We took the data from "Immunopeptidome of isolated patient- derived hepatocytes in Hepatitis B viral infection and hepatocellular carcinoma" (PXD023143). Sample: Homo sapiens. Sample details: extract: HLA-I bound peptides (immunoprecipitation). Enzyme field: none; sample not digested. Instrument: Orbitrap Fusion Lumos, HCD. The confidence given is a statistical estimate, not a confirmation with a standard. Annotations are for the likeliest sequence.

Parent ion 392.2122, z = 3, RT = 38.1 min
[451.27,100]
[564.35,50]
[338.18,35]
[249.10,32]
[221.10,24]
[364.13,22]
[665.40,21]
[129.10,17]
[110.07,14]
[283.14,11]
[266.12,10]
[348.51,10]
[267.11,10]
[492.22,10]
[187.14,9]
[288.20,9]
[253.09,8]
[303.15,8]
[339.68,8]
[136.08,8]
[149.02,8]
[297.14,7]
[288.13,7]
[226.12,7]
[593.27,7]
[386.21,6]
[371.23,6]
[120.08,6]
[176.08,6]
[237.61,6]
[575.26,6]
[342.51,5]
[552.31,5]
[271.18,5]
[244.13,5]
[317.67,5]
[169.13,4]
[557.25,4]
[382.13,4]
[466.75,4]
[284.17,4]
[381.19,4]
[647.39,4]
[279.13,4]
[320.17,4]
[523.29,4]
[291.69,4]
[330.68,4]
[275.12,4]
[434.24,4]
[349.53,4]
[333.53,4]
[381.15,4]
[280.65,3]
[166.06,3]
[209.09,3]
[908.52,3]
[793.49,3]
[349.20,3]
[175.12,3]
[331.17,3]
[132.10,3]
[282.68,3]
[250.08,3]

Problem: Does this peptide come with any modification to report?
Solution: The answer is no.

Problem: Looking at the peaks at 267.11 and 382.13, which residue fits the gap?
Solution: Between the peaks lies a gap of 115.02, matching aspartate (D), for which the residue mass is 115.03.

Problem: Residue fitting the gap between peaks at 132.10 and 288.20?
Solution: A residue mass of 156.10, that of arginine (R), matches the observed gap of 156.10.

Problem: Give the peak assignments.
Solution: 110.07 is immonium H, 132.10 is y1, 136.08 is immonium Y, 244.13 is internal DK, 249.10 is b2-H2O, 253.09 is internal HD, 267.11 is b2, 271.18 is y2-NH3, 282.68 is y4^2, 288.20 is y2, 297.14 is b5-H2O^2, 320.17 is internal YR, 349.20 is y8^3, 349.53 is y8^3 13C, 364.13 is b3-H2O, 381.19 is internal HDK, 382.13 is b3, 386.21 is parent-H2O^3, 434.24 is y3-NH3, 451.27 is y3, 492.22 is b4-H2O, 523.29 is y8^2, 564.35 is y4, 593.27 is b5-H2O, 647.39 is y5-H2O, 665.40 is y5, 793.49 is y6, 908.52 is y7

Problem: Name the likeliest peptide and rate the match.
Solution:
1. EHDKTLYRI	confident, 99%